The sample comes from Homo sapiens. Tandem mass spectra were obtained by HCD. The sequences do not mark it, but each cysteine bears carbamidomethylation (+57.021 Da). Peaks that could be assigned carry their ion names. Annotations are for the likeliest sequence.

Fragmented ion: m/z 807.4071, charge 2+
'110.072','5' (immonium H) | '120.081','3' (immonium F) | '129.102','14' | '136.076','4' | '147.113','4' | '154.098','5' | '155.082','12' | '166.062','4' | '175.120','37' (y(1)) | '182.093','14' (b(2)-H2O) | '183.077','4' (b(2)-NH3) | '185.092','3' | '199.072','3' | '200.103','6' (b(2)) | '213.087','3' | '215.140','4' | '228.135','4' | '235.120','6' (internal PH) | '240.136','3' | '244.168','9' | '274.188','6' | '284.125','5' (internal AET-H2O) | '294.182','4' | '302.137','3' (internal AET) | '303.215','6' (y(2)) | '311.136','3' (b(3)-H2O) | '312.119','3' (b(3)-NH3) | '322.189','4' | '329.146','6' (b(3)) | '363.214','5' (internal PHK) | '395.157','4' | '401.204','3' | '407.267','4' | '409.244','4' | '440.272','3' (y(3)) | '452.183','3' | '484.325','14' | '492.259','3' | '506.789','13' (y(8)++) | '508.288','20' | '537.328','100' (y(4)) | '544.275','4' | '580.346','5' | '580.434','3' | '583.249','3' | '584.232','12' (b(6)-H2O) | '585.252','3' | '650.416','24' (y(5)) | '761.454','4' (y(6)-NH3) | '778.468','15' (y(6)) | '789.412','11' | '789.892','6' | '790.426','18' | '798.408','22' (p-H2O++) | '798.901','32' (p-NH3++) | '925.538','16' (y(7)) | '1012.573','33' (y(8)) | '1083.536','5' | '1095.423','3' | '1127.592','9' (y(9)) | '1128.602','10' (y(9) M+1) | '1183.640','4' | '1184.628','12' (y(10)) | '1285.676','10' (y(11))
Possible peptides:
- QAETGN[+0.9840]SFQLPHKR [0.99]
Calculated mass: 1612.7958 Da
Error: +2.4 ppm
Share of listed intensity explained: 67%
Bond coverage: 12 of 13
Species: Homo sapiens